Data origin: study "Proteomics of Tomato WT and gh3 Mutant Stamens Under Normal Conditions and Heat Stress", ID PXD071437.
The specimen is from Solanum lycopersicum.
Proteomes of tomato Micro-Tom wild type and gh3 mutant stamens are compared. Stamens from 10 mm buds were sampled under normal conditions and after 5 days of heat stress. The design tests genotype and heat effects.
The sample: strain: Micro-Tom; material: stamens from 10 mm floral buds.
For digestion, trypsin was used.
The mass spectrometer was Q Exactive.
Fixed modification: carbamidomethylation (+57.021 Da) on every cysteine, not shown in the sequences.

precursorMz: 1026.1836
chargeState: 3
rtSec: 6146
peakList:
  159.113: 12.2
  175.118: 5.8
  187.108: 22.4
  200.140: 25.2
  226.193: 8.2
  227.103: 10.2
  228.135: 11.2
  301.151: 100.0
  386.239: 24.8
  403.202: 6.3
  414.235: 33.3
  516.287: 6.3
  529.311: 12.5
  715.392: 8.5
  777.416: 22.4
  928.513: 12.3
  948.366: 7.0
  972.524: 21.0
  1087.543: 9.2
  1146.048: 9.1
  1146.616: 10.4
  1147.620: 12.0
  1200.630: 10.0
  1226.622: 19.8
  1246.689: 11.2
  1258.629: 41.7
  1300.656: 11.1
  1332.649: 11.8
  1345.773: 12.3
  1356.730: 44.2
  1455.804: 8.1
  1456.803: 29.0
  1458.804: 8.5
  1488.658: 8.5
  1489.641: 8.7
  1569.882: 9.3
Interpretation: SVNIFPESDAM[Oxidation]SDVIVGVLDTGVWPERK - very likely, 90%
PTMs: oxidation on M11
Chemical formula: C136H214N34O45S
Error: +2.2 ppm
Intensity explained: 66%
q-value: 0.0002
Protein's organism: Solanum lycopersicum
Neutral mass: 3075.529 Da
Order not shown by the fragments: S1-V2, P6-I15, G17-V18, T21-V23, P25-K28
Peak labels: {"y4": 529.311, "y5": 715.392, "y8": 972.524, "y9": 1087.543, "y10": 1200.630, "y12": 1356.730, "y13": 1455.804, "y23²⁺": 1258.629, "b2": 187.108, "b3": 301.151, "b4": 414.235, "y23-CH4SO²⁺": 1226.622, "a2": 159.113, "a4": 386.239, "NI-CO internal": 200.140, "PE internal": 227.103, "NI internal": 228.135}